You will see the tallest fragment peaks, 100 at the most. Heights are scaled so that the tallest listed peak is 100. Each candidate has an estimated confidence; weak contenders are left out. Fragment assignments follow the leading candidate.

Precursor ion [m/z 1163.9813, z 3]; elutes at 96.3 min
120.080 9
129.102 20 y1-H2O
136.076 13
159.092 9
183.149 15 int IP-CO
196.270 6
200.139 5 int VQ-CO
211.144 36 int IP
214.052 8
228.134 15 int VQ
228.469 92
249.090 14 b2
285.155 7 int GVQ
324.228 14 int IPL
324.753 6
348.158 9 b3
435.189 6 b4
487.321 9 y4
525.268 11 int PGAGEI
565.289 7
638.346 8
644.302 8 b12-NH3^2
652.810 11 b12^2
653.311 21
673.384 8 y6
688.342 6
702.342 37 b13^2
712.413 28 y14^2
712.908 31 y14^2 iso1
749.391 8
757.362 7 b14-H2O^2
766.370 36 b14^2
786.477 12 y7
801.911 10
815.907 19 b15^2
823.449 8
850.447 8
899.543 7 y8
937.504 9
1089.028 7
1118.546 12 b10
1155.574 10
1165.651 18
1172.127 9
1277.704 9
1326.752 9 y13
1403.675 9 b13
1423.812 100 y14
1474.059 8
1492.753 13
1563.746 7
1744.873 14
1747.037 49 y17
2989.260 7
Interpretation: TM(ox)VSQQEKGIEGVQVIPLIPGAGEIIIADNIIK
Conf.: highly likely, 90%
Mass error: +1.6 ppm
Cleavages seen: 15 of 32
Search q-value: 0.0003
Protein match: ATP-binding cassette sub-family D member 3 (ABCD3, P28288)
Position in protein: 409-441
Organism: Homo sapiens
Residues the ladder does not order: T1-M2, Q5-I10, E11-G12, P17-I19, G21-I25, A28-D29, N30-K33

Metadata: The sample under study is from Homo sapiens. Sample details: strain: HEK-293T; material: nuclear extract; extract: mNeonGreen-Trap immunoprecipitation. Protease for the digest: trypsin. MS instrument: Orbitrap Exploris 480 | fragmentation: HCD.